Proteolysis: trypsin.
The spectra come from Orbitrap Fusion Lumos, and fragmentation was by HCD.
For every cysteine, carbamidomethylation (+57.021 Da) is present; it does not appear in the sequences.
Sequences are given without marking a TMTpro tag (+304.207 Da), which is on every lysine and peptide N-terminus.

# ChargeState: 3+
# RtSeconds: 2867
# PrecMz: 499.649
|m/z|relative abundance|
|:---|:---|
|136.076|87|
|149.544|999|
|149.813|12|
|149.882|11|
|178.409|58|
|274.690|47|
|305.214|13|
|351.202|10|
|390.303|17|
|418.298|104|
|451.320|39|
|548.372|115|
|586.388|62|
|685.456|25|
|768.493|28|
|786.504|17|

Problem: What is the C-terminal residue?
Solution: K, lysine.

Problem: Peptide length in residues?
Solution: It has 8 residues.

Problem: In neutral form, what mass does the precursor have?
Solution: By the relation M = (m/z − 1.00728) × 3, M is 1495.925 Da.

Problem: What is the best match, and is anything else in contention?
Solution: IPAVTYPK
Confidence: 99%
Next best: none close

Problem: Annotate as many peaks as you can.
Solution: 136.076 -> immonium Y; 274.690 -> y2++; 305.214 -> intact tag; 390.303 -> a1; 418.298 -> b1; 451.320 -> y1; 548.372 -> y2; 586.388 -> b3; 685.456 -> b4; 768.493 -> b5-H2O; 786.504 -> b5